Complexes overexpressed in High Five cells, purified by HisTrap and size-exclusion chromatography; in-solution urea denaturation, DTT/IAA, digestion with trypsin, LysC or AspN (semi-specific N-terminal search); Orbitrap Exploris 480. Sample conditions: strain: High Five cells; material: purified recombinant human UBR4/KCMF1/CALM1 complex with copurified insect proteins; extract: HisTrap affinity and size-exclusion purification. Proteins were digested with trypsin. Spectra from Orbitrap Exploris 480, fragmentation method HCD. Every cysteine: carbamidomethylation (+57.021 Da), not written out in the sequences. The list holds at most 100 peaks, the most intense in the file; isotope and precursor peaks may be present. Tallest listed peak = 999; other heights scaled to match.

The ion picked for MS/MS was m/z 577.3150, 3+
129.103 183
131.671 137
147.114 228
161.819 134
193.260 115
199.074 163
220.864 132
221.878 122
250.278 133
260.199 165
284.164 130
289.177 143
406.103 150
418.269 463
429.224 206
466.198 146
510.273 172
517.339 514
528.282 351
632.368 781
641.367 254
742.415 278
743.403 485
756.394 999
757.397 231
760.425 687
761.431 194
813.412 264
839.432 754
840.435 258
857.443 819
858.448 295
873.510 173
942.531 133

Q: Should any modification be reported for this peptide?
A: No modification to report.

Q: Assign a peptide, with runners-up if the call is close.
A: ERLEIDTLQDVGTLK (99%)

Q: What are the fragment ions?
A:
129.103  y1-H2O
147.114  y1
260.199  y2
418.269  y4
429.224  b7 2+
510.273  b4-H2O
517.339  y5
528.282  b4
632.368  y6
641.367  b5
742.415  y7-H2O
743.403  y7-NH3
756.394  b6
757.397  b6 13C
760.425  y7
761.431  y7 13C
839.432  b7-H2O
840.435  b7-H2O 13C
857.443  b7
858.448  b7 13C
873.510  y8

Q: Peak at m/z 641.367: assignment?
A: m/z 641.367 is b5: the first 5 residues (ERLEI), charge 1+.

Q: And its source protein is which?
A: THO complex subunit 2 (LOC113508377, A0A7E5X1X0), residues 129 to 143.